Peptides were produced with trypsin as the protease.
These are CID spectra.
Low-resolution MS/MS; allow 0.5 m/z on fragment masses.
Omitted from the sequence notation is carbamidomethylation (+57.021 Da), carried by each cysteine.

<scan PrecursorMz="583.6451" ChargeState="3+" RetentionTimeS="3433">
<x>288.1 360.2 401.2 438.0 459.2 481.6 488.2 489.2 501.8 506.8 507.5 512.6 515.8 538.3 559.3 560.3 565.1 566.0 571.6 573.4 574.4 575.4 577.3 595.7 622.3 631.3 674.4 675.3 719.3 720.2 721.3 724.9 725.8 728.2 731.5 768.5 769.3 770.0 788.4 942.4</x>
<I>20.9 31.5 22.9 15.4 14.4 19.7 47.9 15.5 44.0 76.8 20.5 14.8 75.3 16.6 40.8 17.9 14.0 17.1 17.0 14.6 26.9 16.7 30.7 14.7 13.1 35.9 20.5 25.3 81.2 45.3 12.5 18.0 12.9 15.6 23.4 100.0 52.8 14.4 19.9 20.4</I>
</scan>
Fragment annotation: 288.1: y2 +LR; 401.2: y3 +I; 488.2: y4 +S; 559.3: y5 +A; 719.3: y6 +C; 360.2: y6++; 481.6: y9++ +SGV; 538.3: y10++ +L; 515.8: b10++; 595.7: b11++ +C; 631.3: b12++ +A; 675.3: b13++ +S; 731.5: b14++ +I; 506.8: b10-H2O++; 622.3: b12-H2O++; 438.0: b8++ or y8++; 489.2: y4 M+1; 560.3: y5 M+1; 720.2: y6 M+1
Suggested sequence: SKIESELSGVCASILR
Assignment confidence: 0.99
Next best: nothing close
Modifications: only the fixed ones; Formula: C73H129N21O26S; Theoretical neutral mass: 1747.9138 Da; Explained intensity: 55%; Bond coverage: 7 of 15; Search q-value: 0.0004